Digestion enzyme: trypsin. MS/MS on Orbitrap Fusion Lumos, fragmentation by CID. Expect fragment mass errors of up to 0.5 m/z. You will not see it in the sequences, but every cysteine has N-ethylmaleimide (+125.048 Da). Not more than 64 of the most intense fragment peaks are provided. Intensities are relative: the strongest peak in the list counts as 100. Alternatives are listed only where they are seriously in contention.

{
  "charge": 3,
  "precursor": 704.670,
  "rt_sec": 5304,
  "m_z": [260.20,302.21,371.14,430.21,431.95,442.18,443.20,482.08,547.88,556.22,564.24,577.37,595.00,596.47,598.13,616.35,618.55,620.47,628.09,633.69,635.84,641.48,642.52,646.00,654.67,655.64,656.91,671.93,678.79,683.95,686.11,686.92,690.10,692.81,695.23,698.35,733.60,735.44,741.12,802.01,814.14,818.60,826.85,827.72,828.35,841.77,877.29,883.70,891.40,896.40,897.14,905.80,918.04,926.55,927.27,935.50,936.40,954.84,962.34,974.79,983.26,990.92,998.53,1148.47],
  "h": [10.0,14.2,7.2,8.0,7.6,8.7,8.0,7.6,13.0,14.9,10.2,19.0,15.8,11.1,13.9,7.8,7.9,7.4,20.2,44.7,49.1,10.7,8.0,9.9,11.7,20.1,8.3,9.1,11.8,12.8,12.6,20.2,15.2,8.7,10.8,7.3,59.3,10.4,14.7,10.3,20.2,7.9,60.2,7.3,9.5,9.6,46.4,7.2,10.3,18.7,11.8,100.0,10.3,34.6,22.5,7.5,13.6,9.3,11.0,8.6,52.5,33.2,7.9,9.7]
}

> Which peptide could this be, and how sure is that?
MGLGTWSIGGGPAWGGDHDLK
Estimated confidence: 99%
Alternative assignments: -

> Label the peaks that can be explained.
905.80 -> y18(2+), 826.85 -> y16(2+), 733.60 -> y15(2+), 983.26 -> b20(2+), 877.29 -> y17(2+), 633.69 -> y13(2+), 926.55 -> b19(2+), 990.92 -> y20(2+), 927.27 -> y8, 628.09 -> b6-H2O, 690.10 -> y14(2+), 741.12 -> y7, 302.21 -> b3, 686.11 -> b14(2+), 962.34 -> y19(2+), 260.20 -> y2, 646.00 -> b6, 828.35 -> b8-H2O, 998.53 -> y9, 371.14 -> y7(2+)

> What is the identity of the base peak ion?
m/z 905.80 is assigned as y18(2+), that is, the last 18 residues (GTWSIGGGPAWGGDHDLK), charge 2+.

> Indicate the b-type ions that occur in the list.
b3, b6, b14, b19 and b20.

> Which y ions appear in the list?
y2, y7, y8, y9, y13, y14, y15, y16, y17, y18, y19 and y20.